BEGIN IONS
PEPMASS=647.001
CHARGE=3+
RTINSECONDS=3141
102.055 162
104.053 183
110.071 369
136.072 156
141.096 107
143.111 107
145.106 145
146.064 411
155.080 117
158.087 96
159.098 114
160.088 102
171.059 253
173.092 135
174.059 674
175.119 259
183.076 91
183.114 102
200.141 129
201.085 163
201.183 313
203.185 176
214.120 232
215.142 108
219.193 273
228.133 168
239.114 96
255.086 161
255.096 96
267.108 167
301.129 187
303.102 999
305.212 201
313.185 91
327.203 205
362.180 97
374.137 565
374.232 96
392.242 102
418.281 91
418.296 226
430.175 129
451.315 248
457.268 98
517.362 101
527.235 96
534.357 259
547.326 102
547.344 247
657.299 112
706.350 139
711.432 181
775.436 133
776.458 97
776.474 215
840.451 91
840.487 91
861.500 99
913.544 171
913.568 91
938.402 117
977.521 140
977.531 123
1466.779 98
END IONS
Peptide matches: {"[Acetyl]-MEAVVNLYHELM[Oxidation]K[iTRAQ8plex]": 0.99}
Calculated monoisotopic mass: 1937.9898 Da; Intensity explained: 41%; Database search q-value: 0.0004; Observed mass: 1937.981 Da
Fragment matches:
ion	m/z
y1	451.315
y3	711.432
y4	840.487
y5	977.531
y9	1466.779
b1	174.059
b2	303.102
b3	374.137
y4-CH4SO	776.474
a1	146.064
int. VVN	313.185
int. VNL	327.203
E immonium	102.055
M immonium	104.053
H immonium	110.071
intact tag	305.212

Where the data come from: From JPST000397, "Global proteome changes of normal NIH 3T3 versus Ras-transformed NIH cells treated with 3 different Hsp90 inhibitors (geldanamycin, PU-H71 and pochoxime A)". Derived from Mus musculus. Sample details: material: cultured fibroblast cells; time: 24 h treatment; medium: DMEM with 10% fetal bovine serum; mixed in run: normal NIH-3T3 and Ras-transformed NIH-3T3 cells treated with vehicle (DMSO), geldanamycin, PU-H71 or pochoxime A. Digestion: trypsin. The experiment used TripleTOF 5600 as its mass spectrometer.